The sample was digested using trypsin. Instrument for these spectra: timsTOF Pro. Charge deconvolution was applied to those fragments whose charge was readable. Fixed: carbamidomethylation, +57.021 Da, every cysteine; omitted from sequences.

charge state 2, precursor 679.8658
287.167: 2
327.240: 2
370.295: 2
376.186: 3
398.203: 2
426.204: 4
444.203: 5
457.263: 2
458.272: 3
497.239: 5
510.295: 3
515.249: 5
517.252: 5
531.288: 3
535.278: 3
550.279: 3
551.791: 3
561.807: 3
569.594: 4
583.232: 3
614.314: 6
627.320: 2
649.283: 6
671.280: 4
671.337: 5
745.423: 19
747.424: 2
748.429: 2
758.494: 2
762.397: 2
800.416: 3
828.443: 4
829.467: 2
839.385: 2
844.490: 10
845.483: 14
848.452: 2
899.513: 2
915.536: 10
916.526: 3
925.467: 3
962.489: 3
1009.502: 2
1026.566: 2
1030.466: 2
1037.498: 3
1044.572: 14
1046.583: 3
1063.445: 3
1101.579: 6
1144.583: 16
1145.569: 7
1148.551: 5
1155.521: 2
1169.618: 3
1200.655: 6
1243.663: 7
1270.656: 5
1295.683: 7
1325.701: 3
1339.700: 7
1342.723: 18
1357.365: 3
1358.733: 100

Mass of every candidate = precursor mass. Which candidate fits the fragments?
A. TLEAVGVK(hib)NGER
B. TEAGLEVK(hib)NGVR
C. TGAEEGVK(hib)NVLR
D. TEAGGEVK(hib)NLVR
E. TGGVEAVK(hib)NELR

Result: E, TGGVEAVK(hib)NELR. b and y ions matched: 1 for A, 0 for B, 1 for C, 0 for D and 11 for E.

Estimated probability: 90%
Peak annotations: 426.204: b5-H2O, 444.203: b5, 458.272: y7++, 497.239: b6-H2O, 515.249: b6, 531.288: y4, 614.314: b7, 745.423: y5, 828.443: b8, 844.490: y6, 915.536: y7, 925.467: b9-NH3, 1026.566: y8-H2O, 1044.572: y8, 1200.655: y10, 1358.733: p